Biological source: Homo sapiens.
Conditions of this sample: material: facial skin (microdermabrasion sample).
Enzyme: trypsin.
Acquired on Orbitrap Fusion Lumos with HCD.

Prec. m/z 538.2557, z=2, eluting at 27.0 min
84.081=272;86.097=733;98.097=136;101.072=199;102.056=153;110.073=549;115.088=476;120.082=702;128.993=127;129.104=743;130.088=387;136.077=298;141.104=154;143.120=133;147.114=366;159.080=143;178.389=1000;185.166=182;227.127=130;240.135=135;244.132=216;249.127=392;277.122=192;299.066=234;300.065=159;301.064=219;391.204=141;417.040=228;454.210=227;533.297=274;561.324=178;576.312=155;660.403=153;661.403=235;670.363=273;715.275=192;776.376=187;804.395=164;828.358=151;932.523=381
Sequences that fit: {"FEEHGDLTK": 0.99}
Monoisotopic mass: 1074.4982 Da
Error: -1.2 ppm
Explained intensity: 49%
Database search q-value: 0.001
Observed mass: 1074.497 Da
Fragment assignments:
- imm. K-NH3, 84.081
- imm. L/I, 86.097
- imm. E, 102.056
- imm. H, 110.073
- imm. F, 120.082
- y(1)-H2O, 129.104
- y(1)-NH3, 130.088
- y(1), 147.114
- a(2), 249.127
- b(2), 277.122
- y(7)-H2O²⁺, 391.204
- y(5), 533.297
- y(6), 670.363
- b(6), 715.275
- b(7), 828.358